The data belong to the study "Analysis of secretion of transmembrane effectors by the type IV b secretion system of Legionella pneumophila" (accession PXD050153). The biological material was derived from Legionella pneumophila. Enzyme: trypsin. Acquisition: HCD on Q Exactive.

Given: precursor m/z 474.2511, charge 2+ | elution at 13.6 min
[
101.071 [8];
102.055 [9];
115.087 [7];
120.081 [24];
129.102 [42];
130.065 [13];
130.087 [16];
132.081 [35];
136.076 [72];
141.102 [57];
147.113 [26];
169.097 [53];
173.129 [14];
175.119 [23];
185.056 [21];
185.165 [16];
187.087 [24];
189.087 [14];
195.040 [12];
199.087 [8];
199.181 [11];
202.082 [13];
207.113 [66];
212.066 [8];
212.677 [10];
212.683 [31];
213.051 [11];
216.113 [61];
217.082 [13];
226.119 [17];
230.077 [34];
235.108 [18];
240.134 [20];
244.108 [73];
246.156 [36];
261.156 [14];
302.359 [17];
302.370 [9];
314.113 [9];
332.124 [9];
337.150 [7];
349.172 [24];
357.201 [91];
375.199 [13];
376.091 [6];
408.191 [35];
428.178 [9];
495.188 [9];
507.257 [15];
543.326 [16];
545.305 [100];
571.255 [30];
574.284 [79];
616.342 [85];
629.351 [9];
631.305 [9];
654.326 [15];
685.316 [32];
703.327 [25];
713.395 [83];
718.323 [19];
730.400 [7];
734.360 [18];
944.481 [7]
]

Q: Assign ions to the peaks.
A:
* 175.12 = y1
* 246.16 = y2
* 375.20 = y3
* 545.31 = y5
* 616.34 = y6
* 713.40 = y7
* 357.20 = y7++
* 235.11 = b2
* 207.11 = a2
* 240.13 = int. APA
* 102.06 = immonium E
* 136.08 = immonium Y

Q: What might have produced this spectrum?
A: YAPAAVEAR (confidence 99%)

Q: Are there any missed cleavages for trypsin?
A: No missed sites.